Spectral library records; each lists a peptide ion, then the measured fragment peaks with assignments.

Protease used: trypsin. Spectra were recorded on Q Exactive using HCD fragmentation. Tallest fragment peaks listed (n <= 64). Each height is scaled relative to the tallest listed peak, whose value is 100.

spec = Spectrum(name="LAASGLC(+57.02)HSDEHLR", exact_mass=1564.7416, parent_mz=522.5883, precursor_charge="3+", masses=[110.072, 115.087, 129.102, 133.043, 136.076, 143.081, 157.133, 159.092, 173.128, 175.119, 185.128, 188.070, 193.097, 198.087, 199.181, 205.097, 209.104, 218.956, 218.969, 226.118, 256.166, 258.145, 262.150, 272.135, 284.136, 298.097, 301.187, 321.155, 329.182, 336.119, 361.171, 376.193, 393.140, 411.247, 425.261, 447.213, 481.240, 490.236, 490.310, 518.225, 526.276, 527.231, 554.301, 591.282, 591.776, 612.284, 618.332, 619.790, 638.297, 646.797, 655.311, 655.801, 669.330, 682.311, 690.827, 691.319, 726.837, 747.374, 756.365, 846.437, 893.421, 961.467, 1053.451, 1114.481], heights=[14, 11, 11, 4, 20, 8, 100, 8, 5, 20, 62, 22, 4, 5, 8, 10, 4, 17, 10, 5, 12, 4, 4, 5, 4, 6, 5, 4, 4, 4, 6, 5, 8, 4, 7, 7, 4, 8, 7, 5, 4, 8, 12, 6, 5, 10, 11, 15, 4, 5, 11, 33, 6, 6, 10, 37, 20, 17, 21, 6, 20, 12, 14, 5], assignment=["imm(H)", "int(AA-CO)", "", "imm(C(cam))", "", "int(AA)", "a2", "", "", "y1", "b2", "", "", "", "", "", "", "", "", "", "b3", "int(SGL)", "", "", "", "int(C(+57.02)H)", "", "", "int(ASGL)", "", "", "", "", "", "y3", "y7^2", "", "", "", "y8-H2O^2", "", "y8^2", "y4", "", "", "y10^2", "", "", "", "y11-H2O^2", "", "y11^2", "y5", "y12-H2O^2", "", "y12^2", "y13^2", "", "y6", "", "y7", "", "y8", ""])
Certainty: 99%

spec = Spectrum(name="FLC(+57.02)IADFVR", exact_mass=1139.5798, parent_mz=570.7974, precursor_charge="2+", masses=[120.081, 124.081, 129.102, 130.065, 133.043, 133.086, 136.076, 146.094, 147.113, 155.099, 159.092, 173.128, 175.119, 177.112, 183.113, 201.124, 233.165, 235.144, 237.135, 246.127, 261.160, 274.122, 330.182, 373.282, 407.209, 421.192, 421.256, 440.722, 536.284, 607.322, 720.403, 733.964, 863.410, 880.437], heights=[56, 26, 9, 7, 23, 68, 18, 8, 7, 7, 13, 29, 14, 22, 5, 13, 68, 6, 5, 26, 18, 8, 14, 4, 4, 14, 37, 5, 14, 66, 56, 5, 7, 100], assignment=["imm(F)", "", "", "", "imm(C(cam))", "", "", "", "", "", "", "", "y1", "", "", "", "a2", "", "", "int(LC(+57.02)-CO)", "b2", "int(LC(+57.02))", "", "", "", "b3", "y3", "y7^2", "y4", "y5", "y6", "", "y7-NH3", "y7"])
Certainty: 99%

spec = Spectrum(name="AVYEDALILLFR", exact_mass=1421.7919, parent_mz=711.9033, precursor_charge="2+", masses=[120.081, 130.065, 133.086, 136.076, 143.118, 147.112, 159.091, 171.113, 175.119, 199.180, 227.177, 235.143, 259.169, 265.118, 289.153, 293.112, 322.186, 334.176, 408.138, 435.271, 463.223, 479.177, 486.215, 548.355, 564.264, 661.439, 717.355, 774.525, 775.518, 845.560, 960.587, 1089.630, 1252.692], heights=[5, 2, 4, 65, 38, 3, 4, 15, 11, 3, 5, 3, 3, 26, 4, 21, 22, 11, 29, 27, 4, 4, 3, 50, 4, 73, 4, 52, 9, 56, 100, 69, 80], assignment=["imm(F)", "", "", "imm(Y)", "a2", "", "", "b2", "y1", "int(LI-CO)", "int(LI)", "", "", "int(YE-CO)", "", "int(YE)", "y2", "b3", "int(YED)", "y3", "b4", "int(YEDA)", "", "y4", "", "y5", "", "y6", "", "y7", "y8", "y9", "y10"])
Certainty: 99%